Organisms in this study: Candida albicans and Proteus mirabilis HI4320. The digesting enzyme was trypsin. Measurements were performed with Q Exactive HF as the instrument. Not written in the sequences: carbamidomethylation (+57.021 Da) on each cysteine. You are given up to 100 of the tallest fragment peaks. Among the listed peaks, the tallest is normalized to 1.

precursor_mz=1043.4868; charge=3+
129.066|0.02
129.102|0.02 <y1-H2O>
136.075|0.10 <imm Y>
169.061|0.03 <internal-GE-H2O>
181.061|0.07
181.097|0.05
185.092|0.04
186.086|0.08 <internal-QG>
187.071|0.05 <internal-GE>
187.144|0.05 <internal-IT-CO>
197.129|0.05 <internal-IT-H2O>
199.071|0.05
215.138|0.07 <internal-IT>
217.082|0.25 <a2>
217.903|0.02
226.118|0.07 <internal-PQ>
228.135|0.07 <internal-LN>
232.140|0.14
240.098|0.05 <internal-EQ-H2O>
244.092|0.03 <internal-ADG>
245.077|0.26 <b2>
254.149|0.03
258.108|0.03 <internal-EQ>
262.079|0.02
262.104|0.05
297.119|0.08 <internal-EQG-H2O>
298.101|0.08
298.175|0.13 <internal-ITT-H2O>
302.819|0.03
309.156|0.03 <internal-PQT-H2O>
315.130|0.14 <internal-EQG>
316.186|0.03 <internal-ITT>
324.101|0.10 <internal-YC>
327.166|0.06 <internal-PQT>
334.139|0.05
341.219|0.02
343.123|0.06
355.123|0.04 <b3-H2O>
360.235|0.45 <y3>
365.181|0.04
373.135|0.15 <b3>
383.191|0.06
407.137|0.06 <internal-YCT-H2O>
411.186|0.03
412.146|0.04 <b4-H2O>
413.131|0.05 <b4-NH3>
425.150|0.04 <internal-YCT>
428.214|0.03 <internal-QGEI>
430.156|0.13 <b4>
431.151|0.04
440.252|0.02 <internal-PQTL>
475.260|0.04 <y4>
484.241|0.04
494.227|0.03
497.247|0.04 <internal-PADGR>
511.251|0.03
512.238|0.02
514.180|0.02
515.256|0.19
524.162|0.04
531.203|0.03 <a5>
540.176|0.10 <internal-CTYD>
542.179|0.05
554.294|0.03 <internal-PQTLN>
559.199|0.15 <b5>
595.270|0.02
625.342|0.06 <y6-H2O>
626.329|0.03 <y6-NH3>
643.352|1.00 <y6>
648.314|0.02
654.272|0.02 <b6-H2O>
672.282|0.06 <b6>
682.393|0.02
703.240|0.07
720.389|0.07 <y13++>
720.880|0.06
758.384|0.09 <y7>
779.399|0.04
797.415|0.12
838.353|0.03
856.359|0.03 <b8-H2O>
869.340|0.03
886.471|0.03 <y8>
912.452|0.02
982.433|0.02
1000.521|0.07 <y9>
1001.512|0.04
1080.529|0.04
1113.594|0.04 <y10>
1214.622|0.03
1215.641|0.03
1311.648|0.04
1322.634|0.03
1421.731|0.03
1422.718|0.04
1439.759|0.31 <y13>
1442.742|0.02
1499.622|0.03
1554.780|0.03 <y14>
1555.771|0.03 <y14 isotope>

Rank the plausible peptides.
DEQGEITTIYCTYDPQTLNKDPADGRK
Confidence in the match: 0.99